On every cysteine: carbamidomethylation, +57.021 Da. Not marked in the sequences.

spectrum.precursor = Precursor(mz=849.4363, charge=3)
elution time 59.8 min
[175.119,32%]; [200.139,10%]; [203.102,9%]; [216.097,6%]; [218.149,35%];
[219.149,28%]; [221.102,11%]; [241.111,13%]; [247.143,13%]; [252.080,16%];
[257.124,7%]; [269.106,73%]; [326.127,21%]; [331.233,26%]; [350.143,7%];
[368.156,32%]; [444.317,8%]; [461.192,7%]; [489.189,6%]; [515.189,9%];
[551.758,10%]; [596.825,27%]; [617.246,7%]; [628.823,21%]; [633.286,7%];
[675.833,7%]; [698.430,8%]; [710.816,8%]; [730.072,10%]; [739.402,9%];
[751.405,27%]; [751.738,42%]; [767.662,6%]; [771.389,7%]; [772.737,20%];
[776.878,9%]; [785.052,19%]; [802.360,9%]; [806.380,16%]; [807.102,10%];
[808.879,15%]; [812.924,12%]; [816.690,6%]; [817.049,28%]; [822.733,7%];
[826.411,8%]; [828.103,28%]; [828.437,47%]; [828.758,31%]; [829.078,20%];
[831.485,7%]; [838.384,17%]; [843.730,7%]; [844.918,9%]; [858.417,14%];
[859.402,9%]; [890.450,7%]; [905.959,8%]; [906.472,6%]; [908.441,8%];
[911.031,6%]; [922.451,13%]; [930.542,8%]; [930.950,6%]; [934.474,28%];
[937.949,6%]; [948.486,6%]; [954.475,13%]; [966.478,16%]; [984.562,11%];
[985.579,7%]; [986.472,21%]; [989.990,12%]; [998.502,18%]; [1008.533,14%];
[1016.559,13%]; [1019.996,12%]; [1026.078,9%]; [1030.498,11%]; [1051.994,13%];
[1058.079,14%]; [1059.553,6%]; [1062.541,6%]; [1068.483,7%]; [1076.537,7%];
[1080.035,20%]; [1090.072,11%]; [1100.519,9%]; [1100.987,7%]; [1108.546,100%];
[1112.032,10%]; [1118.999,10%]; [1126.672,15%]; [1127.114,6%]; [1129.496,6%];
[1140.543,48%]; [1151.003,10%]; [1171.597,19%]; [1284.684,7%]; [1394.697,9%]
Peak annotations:
m/z 218.149: y2 +AK
m/z 331.233: y3 +L
m/z 444.317: y4 +I
m/z 831.485: y7 +QQM
m/z 930.542: y8 +V
m/z 1126.672: y10 +PV
m/z 698.430: y12^2 +RL
m/z 1016.559: y17^2
m/z 1090.072: y18^2 +M[+15.9949]
m/z 772.737: y19^3 +H
m/z 368.156: b3 +TEH
m/z 515.189: b4 +M[+15.9949]
m/z 710.816: b11^2
m/z 808.879: b13^2 +PV
m/z 858.417: b14^2 +V
m/z 922.451: b15^2 +Q
m/z 986.472: b16^2 +Q
m/z 1051.994: b17^2 +M
m/z 1108.546: b18^2 +I
m/z 200.139: y2-H2O
m/z 984.562: y17-CH4SO^2
m/z 1058.079: y18-CH4SO^2
m/z 350.143: b3-H2O
m/z 203.102: a2
m/z 828.103: precursor-CH4SO^3
m/z 828.437: precursor-CH4SO^3 M+1
Candidate sequences:
  TEHM[+15.9949]FM[+15.9949]QVDRLPVVQQMILAK | confident
Chemical formula: C111H184N30O32S3 | Precursor error: +0.6 ppm | Bonds covered: 12 of 20 | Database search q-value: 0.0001 | Precursor neutral mass: 2545.287 Da | Order not fixed by the main ion series: T1-E2, F5-D9, R10-L11, P12-V13, A20-K21

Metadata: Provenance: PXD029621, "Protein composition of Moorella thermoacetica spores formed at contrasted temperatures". The sample comes from Moorella thermoacetica ATCC 39073. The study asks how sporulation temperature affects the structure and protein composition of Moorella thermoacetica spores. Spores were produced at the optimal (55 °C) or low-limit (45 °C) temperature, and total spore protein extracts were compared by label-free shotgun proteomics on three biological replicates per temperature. Experimental condition: strain: ATCC 39073; material: spores; treatment: sporulation at 55 °C; medium: meat liver agar; extract: total spore protein extract. Digest: trypsin. Spectra were recorded on Exactive Plus using HCD fragmentation.